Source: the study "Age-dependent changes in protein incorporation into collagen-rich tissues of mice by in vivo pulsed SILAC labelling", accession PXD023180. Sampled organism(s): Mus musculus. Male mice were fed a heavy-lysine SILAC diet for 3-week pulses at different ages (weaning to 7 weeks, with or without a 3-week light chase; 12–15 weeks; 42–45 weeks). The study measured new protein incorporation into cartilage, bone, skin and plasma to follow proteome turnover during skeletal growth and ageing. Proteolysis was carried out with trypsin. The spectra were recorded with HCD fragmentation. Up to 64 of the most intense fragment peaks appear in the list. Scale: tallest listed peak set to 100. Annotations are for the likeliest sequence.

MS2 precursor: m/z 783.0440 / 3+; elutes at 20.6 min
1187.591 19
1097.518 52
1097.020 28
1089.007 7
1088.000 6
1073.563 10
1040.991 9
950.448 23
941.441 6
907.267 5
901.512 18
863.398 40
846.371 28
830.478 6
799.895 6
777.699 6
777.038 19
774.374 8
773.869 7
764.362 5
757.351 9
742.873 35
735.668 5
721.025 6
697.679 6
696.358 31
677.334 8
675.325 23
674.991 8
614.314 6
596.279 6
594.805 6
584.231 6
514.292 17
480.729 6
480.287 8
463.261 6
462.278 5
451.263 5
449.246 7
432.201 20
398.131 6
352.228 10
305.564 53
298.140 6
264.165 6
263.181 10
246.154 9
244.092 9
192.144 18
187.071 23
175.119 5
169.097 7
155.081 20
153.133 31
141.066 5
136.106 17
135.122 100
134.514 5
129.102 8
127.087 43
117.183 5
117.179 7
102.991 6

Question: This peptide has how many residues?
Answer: Its length is 23 residues.

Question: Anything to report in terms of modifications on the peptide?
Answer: Yes. Present: a heavy SILAC label on K5, a heavy SILAC label on K17 and a heavy SILAC label on K23.

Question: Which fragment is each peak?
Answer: 153.133 y1, 352.228 y3, 480.287 y4, 696.358 y6, 830.478 y7, 901.512 y8, 451.263 y8++, 1073.563 y10, 742.873 y14++, 799.895 y15++, 721.025 y21+++, 187.071 b2, 449.246 b5, 863.398 b9, 432.201 b9++, 480.729 b10++, 135.122 y1-H2O, 136.106 y1-NH3, 263.181 y2-H2O, 264.165 y2-NH3, 462.278 y4-H2O, 463.261 y4-NH3, 941.441 y18-NH3++, 846.371 b9-NH3, 1089.007 b22-H2O++, 777.038 parent-H2O+++, 244.092 int. DAG, 298.140 int. PAE, 584.231 int. PAENGD

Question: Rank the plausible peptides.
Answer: ADAGK(+6.02)DANNPAENGDAK(+6.02)TDQAQK(+6.02)
Assignment confidence: firm